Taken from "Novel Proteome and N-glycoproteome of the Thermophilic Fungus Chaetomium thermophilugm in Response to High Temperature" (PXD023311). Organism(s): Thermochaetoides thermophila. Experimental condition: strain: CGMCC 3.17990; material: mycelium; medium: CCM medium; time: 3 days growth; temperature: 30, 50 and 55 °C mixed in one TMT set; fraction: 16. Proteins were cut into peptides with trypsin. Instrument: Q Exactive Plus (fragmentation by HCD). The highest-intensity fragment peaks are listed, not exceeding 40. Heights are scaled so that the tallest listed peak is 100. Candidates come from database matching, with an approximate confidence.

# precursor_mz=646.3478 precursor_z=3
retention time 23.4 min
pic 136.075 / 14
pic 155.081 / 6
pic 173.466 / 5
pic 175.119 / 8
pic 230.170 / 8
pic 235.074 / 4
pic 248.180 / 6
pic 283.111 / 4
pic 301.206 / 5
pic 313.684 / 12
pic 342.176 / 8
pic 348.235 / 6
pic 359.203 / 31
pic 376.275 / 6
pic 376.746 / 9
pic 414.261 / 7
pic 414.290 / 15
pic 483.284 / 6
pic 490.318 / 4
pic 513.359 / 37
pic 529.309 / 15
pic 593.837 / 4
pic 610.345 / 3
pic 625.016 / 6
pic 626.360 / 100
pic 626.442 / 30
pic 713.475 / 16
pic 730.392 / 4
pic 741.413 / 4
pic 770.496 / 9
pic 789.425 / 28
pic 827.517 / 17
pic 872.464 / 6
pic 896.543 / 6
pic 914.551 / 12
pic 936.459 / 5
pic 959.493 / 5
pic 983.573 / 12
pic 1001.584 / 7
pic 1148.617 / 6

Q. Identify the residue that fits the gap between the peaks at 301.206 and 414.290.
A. Between the peaks lies a gap of 113.084, matching leucine or isoleucine (L/I), for which the residue mass is 113.084.

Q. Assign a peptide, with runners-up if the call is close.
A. {"(+229.16)-AIVLSGGSSM(+15.99)YPGLPSR": "99%"}

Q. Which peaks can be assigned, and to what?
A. y1 175.119, y3 359.203, y5 529.309, y6 626.360, y6^2 313.684, y7 789.425, y8 936.459, b1 301.206, b2 414.290, b3 513.359, b4 626.442, b5 713.475, b6 770.496, b7 827.517, b8 914.551, b9 1001.584, b10 1148.617, y3-NH3 342.176, y8-CH4SO 872.464, y9-CH4SO 959.493, b8-H2O 896.543, b9-H2O 983.573, precursor-CH4SO^3 625.016, int(PG) 155.081, int(SM(+15.99)) 235.074, Imm-Y 136.075, cleaved tag 230.170

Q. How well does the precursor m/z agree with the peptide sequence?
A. The m/z calculates to 646.3503, so the error is -3.9 ppm.

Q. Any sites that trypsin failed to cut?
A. Missed sites: 0.

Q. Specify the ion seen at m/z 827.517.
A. The peak at m/z 827.517 is assigned to b7, which represents the first 7 residues (AIVLSGG), charge 1+.